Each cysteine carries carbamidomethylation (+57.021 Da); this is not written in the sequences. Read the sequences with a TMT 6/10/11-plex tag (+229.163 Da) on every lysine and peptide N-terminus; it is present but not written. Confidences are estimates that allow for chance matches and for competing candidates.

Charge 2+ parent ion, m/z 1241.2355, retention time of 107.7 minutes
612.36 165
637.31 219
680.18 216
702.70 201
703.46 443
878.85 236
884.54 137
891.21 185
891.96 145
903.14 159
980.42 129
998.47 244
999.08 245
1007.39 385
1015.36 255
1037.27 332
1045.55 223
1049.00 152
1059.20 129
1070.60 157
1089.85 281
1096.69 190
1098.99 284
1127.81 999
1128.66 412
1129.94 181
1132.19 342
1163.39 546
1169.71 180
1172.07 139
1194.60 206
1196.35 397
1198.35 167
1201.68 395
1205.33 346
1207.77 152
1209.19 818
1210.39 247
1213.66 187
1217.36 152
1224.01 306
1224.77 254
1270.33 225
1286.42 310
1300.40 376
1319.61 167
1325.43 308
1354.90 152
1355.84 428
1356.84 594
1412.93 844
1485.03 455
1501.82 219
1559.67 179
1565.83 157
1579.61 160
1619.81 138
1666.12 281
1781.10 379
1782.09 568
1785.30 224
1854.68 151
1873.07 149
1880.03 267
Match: GPQVSGELKGPGVDVNLK
Match confidence: 0.90
PTMs: only the fixed ones
Elemental formula: C102[13C]12H192N25[15N]3O32
Calculated monoisotopic mass: 2480.4571 Da
Cleavages seen: 6 of 17
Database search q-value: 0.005
Stretches of unproven order: G1-E7, P11-G12, V13-D14, V15-K18
Peaks accounted for: 702.70 y4; 884.54 b7; 980.42 b8-NH3; 1070.60 y8; 1127.81 y9; 1128.66 y9 M+1; 1354.90 b9; 1485.03 y10; 1565.83 b12

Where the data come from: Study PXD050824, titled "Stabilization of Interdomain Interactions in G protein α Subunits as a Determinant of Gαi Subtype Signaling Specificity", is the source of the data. Sample organism: Homo sapiens. Cleaved with trypsin. Fragmentation: CID; instrument: Orbitrap Fusion. Fragment masses are of low resolution, good to about 0.5 m/z.